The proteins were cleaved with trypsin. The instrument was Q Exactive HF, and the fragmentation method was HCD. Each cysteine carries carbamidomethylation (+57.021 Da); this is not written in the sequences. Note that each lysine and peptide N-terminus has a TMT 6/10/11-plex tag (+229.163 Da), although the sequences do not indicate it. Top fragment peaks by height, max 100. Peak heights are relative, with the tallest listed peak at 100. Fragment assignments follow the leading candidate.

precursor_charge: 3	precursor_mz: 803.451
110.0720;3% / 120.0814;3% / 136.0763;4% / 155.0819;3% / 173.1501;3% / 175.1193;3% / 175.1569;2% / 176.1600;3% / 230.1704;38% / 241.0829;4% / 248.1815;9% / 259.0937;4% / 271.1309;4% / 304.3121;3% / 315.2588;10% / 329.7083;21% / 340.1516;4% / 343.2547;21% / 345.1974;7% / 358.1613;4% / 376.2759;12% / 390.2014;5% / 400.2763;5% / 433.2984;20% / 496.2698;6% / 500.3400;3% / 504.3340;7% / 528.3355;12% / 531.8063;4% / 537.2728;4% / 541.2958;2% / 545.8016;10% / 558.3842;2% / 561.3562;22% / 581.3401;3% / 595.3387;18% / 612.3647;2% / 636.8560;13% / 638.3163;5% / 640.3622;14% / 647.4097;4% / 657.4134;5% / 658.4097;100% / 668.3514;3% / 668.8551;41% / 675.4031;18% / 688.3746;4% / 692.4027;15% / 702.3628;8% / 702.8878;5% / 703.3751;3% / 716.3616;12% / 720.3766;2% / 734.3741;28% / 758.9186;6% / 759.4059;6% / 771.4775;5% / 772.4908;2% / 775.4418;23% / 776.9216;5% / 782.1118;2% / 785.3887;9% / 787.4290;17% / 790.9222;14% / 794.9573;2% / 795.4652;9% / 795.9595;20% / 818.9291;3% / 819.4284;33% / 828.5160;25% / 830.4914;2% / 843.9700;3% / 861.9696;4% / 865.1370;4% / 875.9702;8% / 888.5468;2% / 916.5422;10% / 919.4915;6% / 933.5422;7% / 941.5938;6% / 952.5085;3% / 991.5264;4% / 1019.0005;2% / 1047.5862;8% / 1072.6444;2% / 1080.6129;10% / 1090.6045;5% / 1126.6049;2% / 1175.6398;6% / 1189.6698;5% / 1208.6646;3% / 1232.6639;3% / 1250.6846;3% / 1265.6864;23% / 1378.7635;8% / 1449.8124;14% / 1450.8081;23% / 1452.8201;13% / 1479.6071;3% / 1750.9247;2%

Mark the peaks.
[(376.2759, "y1 +K"), (433.2984, "y2 +G"), (504.3340, "y3 +A"), (561.3562, "y4 +G"), (658.4097, "y5 +P"), (329.7083, "y5++"), (828.5160, "y7 +GL"), (941.5938, "y8 +I"), (1072.6444, "y9 +M"), (991.5264, "b4"), (496.2698, "b4++"), (1090.6045, "b5 +V"), (545.8016, "b5++"), (1189.6698, "b6 +V"), (595.3387, "b6++"), (668.8551, "b7++ +M[+15.9949]"), (734.3741, "b8++ +M"), (790.9222, "b9++ +I"), (819.4284, "b10++ +G"), (1750.9247, "b11 +L"), (875.9702, "b11++"), (782.1118, "precursor-CH4SO+++"), (155.0819, "PG internal"), (230.1704, "tag ion")]

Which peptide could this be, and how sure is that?
KDCEVVM[+15.9949]MIGLPGAGK, firm